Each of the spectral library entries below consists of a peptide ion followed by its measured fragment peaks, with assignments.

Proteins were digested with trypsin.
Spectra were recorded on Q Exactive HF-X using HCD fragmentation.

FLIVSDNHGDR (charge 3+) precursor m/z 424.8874
101.073 / 16
110.073 / 2 (imm(H))
120.083 / 47 (imm(F))
127.089 / 3
129.104 / 2
147.115 / 2
158.096 / 2 (y1-NH3)
165.104 / 3
169.136 / 6
175.094 / 3
175.121 / 9 (y1)
176.110 / 3
177.104 / 4
185.167 / 10
197.131 / 4
199.183 / 4
213.163 / 3
217.140 / 8
221.131 / 100
225.127 / 2
227.179 / 2
233.168 / 18 (a2)
249.126 / 14
255.149 / 6
261.163 / 5 (b2)
266.154 / 2
272.175 / 10
276.138 / 6
283.162 / 2
291.675 / 16
292.173 / 4
299.643 / 2 (y5 2+)
300.680 / 2
312.159 / 2
342.182 / 2
347.173 / 3 (y3)
349.177 / 3
359.209 / 21
365.704 / 2
374.216 / 2
377.187 / 5
400.673 / 11 (y7 2+)
441.695 / 2 (y8-NH3 2+)
450.207 / 9 (y8 2+)
454.282 / 2
472.294 / 40
475.302 / 2
484.231 / 2 (y4)
506.747 / 3 (y9 2+)
513.286 / 2
535.257 / 2
582.343 / 6
583.329 / 14
598.277 / 5 (y5)
600.354 / 80
606.295 / 9
644.418 / 2
645.424 / 4
677.423 / 2
713.301 / 2 (y6)
737.337 / 6
747.427 / 4
800.338 / 16 (y7)
899.409 / 4 (y8)
How sure: near certain

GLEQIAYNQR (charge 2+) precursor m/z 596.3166
101.073 / 32 (imm(Q))
102.057 / 10 (imm(E))
129.068 / 7
129.104 / 9
136.077 / 8 (imm(Y))
143.120 / 70 (a2)
147.078 / 5
147.115 / 6
166.088 / 5
169.136 / 4
171.115 / 49 (b2)
175.121 / 10 (y1)
189.090 / 8
197.131 / 6
201.126 / 3
214.157 / 4 (int QI-CO)
217.085 / 19
240.101 / 20 (int EQ-H2O)
242.153 / 3 (int QI)
258.111 / 20 (int EQ)
299.176 / 8
300.155 / 11
300.940 / 4
303.181 / 11 (y2)
317.186 / 7
318.131 / 4
325.192 / 5
326.174 / 4
353.186 / 10 (int LEQ-H2O)
367.238 / 4
371.197 / 4 (int LEQ)
400.196 / 5 (y3-NH3)
410.207 / 4 (b4-H2O)
417.225 / 20 (y3)
418.220 / 3
428.221 / 9 (b4)
437.765 / 14
446.750 / 4
479.281 / 5
488.286 / 4
496.282 / 3
501.274 / 6
501.777 / 15
526.317 / 4
565.311 / 4
580.291 / 41 (y4)
587.318 / 3 (prec-H2O 2+)
634.300 / 4 (y5-NH3)
651.330 / 100 (y5)
678.402 / 6
764.415 / 50 (y6)
777.464 / 3
810.523 / 6
874.517 / 13
875.451 / 7 (y7-NH3)
876.467 / 4
890.493 / 6
891.495 / 18
892.486 / 53
947.508 / 4
1003.520 / 7
1004.501 / 4 (y8-NH3)
1021.518 / 11 (y8)
1077.556 / 6
How sure: near certain

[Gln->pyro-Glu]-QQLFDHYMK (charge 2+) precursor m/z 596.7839
102.057 / 6
120.082 / 28 (imm(F))
129.104 / 21 (y1-H2O)
130.088 / 12 (y1-NH3)
131.083 / 5
136.078 / 100 (imm(Y))
147.115 / 21 (y1)
154.052 / 9
159.079 / 23
171.079 / 9
171.115 / 6
175.121 / 9
187.147 / 36
189.089 / 48
202.089 / 8
215.142 / 9
217.085 / 85
219.152 / 7
234.147 / 7
240.101 / 11 (b2)
258.148 / 17
265.122 / 70
272.128 / 9
288.207 / 17
293.117 / 24
309.185 / 14
310.182 / 8
313.191 / 7
330.170 / 9
331.202 / 74
353.180 / 7
353.228 / 6
355.165 / 10
369.181 / 8
371.234 / 6
383.161 / 7
387.192 / 19
411.230 / 8
494.267 / 31
497.278 / 6
514.306 / 40
516.302 / 10
558.299 / 8
578.284 / 6 (y4)
607.352 / 9
627.389 / 15
628.395 / 19
693.307 / 6 (y5)
694.387 / 49
727.463 / 7
783.484 / 10
784.486 / 19
787.373 / 12
788.364 / 10
807.477 / 13
840.380 / 7 (y6)
864.493 / 52
898.512 / 27
899.513 / 78
913.513 / 6
934.441 / 25
977.578 / 30
978.533 / 7
1028.558 / 11
How sure: near certain

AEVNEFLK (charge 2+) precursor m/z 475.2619
102.057 / 26 (imm(E))
104.054 / 3
120.083 / 27 (imm(F))
123.118 / 3
127.052 / 5
129.104 / 20 (y1-H2O)
130.088 / 16 (y1-NH3)
136.063 / 4
136.077 / 14
143.120 / 10
145.099 / 7
147.115 / 31 (y1)
155.084 / 25
171.115 / 4
173.060 / 4
173.094 / 100 (a2)
175.121 / 10
183.115 / 7
201.090 / 62 (b2)
201.121 / 6
214.122 / 7 (int VN)
217.140 / 9
229.120 / 4 (int EV)
230.152 / 3
233.168 / 13
235.110 / 3
244.096 / 9 (int NE)
246.158 / 3
247.110 / 8
248.164 / 27
260.116 / 28
260.200 / 18 (y2)
286.198 / 6
288.087 / 8
300.924 / 4
322.191 / 5
343.163 / 13 (int EVN)
361.248 / 5
391.166 / 17 (int NEF)
402.251 / 14
407.271 / 17 (y3)
454.198 / 4
458.278 / 9
466.273 / 12
490.231 / 7
504.253 / 5 (int NEFL)
515.335 / 14
518.301 / 4 (y4-H2O)
536.313 / 9 (y4)
571.391 / 8
573.307 / 5
633.330 / 4 (y5-NH3)
650.360 / 35 (y5)
654.344 / 4
658.427 / 7
662.408 / 4
677.357 / 6
688.329 / 13
704.407 / 4
749.429 / 68 (y6)
776.425 / 6
835.409 / 5
860.462 / 5 (y7-H2O)
878.469 / 9 (y7)
How sure: near certain

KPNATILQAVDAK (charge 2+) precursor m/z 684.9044
110.073 / 16
120.082 / 22
129.104 / 100 (y1-H2O)
130.088 / 21 (y1-NH3)
136.078 / 37
147.115 / 66 (y1)
175.122 / 14
183.151 / 16
200.142 / 20 (y2-H2O)
201.126 / 35 (y2-NH3)
211.147 / 37
212.106 / 14
218.153 / 93 (y2)
225.174 / 12
226.158 / 22 (b2)
229.121 / 29
249.164 / 20
260.200 / 16
283.145 / 15 (int PNA)
286.141 / 18 (int AVD)
294.186 / 15
300.917 / 11
301.134 / 22
324.232 / 61
333.180 / 46 (y3)
359.158 / 19
361.196 / 11
411.243 / 11 (b4)
427.278 / 18
454.236 / 13
455.275 / 91
469.286 / 15 (b9 2+)
472.246 / 18
503.291 / 19 (y5)
556.324 / 12
571.329 / 16
603.280 / 16
620.855 / 39 (y12 2+)
625.375 / 14 (b6)
631.349 / 12 (y6)
656.426 / 32
666.412 / 68
675.905 / 52 (prec-H2O 2+)
676.402 / 56 (prec-H2O 2+ iso1)
738.451 / 18 (b7)
744.436 / 25 (y7)
752.354 / 42
814.358 / 20
857.520 / 14 (y8)
866.523 / 12 (b8)
877.453 / 11
878.454 / 13
879.458 / 15
881.394 / 20
937.556 / 25 (b9)
958.565 / 22 (y9)
980.469 / 16
1029.609 / 18 (y10)
1036.629 / 12 (b10)
1068.501 / 17
1143.643 / 24 (y11)
1151.659 / 36 (b11)
1222.692 / 13 (b12)
1240.705 / 42 (y12)
How sure: near certain